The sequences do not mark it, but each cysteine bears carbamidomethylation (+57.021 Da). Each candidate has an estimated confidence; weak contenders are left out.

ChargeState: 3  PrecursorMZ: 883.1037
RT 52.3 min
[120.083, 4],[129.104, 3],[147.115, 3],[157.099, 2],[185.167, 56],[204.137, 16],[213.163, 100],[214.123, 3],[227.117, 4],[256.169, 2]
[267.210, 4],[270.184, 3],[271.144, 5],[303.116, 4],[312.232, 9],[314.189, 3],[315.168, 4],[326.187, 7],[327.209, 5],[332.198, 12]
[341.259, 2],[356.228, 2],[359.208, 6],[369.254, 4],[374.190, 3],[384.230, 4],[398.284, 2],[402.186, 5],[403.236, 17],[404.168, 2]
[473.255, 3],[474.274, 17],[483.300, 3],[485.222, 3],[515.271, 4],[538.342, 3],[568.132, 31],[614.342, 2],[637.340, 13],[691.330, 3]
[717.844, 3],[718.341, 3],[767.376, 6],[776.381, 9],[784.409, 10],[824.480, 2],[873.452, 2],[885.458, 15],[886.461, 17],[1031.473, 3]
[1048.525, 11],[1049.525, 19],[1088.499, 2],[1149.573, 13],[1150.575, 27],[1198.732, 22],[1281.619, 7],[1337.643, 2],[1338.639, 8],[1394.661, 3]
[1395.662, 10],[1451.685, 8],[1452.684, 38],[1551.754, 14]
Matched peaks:
* 359.208 = y3 +PSR
* 473.255 = y4 +N
* 691.330 = y6 +SM
* 1031.473 = y9 +PDQ
* 1088.499 = y10 +G
* 824.480 = b7
* 120.083 = imm. F
Interpretation: ILHAEFLSVSGFSGNGPDQSMNPSR
Posterior probability: 90%
Modifications: none
Molecular formula: C114H175N33O38S
Theoretical neutral mass: 2646.2496 Da
Error: +15.0 ppm
Bonds covered: 6 of 24
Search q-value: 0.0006
Measured neutral mass: 2646.289 Da
Residues whose order the peaks leave open: I1-L7, S8-N15, P17-Q19, S20-M21, P23-R25
Apparently also in the isolation window: VLVGGGMTYTFYAAQGK (2+), giving y1 147.115, y2 204.137, b2 213.163, b3 312.232, y3 332.198, b4 369.254, y4 403.236, y5 474.274, b6 483.300, b7 614.342, y6 637.340, y7 784.409, y8 885.458, y9 1048.525, y10 1149.573, y12 1337.643, y13 1394.661, y14 1451.685

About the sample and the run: The sample: material: bacterial cells; medium: meat simulation medium; time: exponential growth phase. enzyme=trypsin. Mass spectrometer Q Exactive HF-X, fragmentation HCD.